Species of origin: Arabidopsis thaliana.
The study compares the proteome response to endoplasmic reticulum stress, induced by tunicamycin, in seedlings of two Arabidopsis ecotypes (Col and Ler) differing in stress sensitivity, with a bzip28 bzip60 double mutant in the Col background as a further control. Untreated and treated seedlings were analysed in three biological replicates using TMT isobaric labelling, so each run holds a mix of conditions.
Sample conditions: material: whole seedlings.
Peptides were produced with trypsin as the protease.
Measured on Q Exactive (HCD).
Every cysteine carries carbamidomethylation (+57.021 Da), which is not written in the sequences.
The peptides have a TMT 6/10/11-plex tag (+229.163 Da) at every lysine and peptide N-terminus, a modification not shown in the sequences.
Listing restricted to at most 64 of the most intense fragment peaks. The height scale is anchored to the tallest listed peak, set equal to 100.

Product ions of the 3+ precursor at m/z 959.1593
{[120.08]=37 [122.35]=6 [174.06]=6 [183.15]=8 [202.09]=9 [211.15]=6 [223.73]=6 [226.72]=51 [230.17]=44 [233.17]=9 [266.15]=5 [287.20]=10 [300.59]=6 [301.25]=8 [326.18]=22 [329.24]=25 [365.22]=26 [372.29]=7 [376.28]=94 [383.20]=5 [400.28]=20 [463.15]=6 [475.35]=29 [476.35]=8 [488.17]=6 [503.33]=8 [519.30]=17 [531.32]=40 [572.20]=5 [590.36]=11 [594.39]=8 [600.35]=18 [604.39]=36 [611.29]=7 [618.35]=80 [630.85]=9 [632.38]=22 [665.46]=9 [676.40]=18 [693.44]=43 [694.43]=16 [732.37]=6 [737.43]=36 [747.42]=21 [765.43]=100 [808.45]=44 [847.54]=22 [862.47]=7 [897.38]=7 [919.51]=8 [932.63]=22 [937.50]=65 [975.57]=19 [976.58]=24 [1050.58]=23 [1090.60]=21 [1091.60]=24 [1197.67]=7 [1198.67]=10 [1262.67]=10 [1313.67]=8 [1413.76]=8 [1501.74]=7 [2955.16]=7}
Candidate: GLMSFPLDGNNSTDFIEDW[Dioxidation]VK, good
Mods: dioxidation on W19; Elemental formula: C123[13C]8H197N27[15N]2O41S; Precursor error: +14.2 ppm; Intensity explained: 63%; Cleavages seen: 12 of 20; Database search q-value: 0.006; Order not fixed by the main ion series: P6-L7, G9-F15, D18-W19
Annotation:
  120.08 immonium F
  183.15 internal-PL-CO
  202.09 internal-NS
  211.15 internal-PL
  230.17 tag ion
  287.20 b1
  326.18 internal-PLD
  372.29 a2
  376.28 y1
  383.20 internal-PLDG
  400.28 b2
  463.15 internal-EDW[Dioxidation]
  475.35 y2
  503.33 a3
  531.32 b3
  590.36 a4
  600.35 b4-H2O
  611.29 internal-PLDGNN
  618.35 b4
  676.40 y3-NH3
  737.43 a5
  747.42 b5-H2O
  765.43 b5
  808.45 y4
  937.50 y5
  975.57 b7
  1050.58 y6
  1090.60 b8
  1091.60 b8 iso1